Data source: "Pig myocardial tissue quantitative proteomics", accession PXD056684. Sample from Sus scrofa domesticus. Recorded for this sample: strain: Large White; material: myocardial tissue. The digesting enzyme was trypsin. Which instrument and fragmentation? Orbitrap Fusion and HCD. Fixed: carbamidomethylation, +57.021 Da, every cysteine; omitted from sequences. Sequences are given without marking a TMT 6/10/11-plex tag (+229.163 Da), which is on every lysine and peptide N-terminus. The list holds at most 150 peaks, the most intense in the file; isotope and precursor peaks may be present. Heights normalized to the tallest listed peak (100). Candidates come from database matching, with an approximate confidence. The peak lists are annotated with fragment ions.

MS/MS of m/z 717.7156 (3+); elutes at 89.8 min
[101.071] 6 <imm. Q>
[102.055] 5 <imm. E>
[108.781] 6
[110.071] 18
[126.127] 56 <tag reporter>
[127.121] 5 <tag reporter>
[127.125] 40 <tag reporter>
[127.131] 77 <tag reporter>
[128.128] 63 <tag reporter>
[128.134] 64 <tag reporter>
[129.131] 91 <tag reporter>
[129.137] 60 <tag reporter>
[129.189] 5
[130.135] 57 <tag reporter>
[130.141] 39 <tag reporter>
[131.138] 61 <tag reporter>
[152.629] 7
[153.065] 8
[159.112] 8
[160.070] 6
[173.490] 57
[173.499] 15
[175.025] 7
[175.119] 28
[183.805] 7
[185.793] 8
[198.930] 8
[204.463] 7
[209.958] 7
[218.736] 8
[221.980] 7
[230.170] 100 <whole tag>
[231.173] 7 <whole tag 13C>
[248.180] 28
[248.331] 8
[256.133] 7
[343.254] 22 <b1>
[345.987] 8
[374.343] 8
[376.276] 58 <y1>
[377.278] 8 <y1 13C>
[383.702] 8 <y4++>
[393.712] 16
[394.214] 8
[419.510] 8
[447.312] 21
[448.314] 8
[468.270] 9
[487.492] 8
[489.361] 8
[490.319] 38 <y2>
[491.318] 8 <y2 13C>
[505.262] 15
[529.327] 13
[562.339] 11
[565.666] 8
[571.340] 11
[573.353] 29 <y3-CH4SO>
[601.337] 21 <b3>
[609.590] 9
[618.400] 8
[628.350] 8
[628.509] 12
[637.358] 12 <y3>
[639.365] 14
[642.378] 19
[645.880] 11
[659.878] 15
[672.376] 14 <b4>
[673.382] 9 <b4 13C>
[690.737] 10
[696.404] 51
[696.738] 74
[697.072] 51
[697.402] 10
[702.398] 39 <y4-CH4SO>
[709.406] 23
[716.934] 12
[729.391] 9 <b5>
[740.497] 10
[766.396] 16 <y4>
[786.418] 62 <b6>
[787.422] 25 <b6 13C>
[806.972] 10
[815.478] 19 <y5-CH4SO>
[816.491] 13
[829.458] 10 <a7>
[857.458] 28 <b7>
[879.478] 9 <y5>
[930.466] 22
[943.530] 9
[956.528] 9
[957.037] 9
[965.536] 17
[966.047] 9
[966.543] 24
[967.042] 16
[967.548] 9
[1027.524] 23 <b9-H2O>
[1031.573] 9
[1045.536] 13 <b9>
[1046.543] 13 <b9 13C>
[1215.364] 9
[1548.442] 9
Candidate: LEEAGGATSVQIEM(+15.99)NK
Posterior probability: 99%
Also possible: nothing close
Mods: oxidation on M14; Chemical formula: C85[13C]8H157N21[15N]2O32S; Calculated monoisotopic mass: 2150.1295 Da; Intensity explained: 57%; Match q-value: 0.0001; Stretches of unproven order: T8-S9, V10-Q11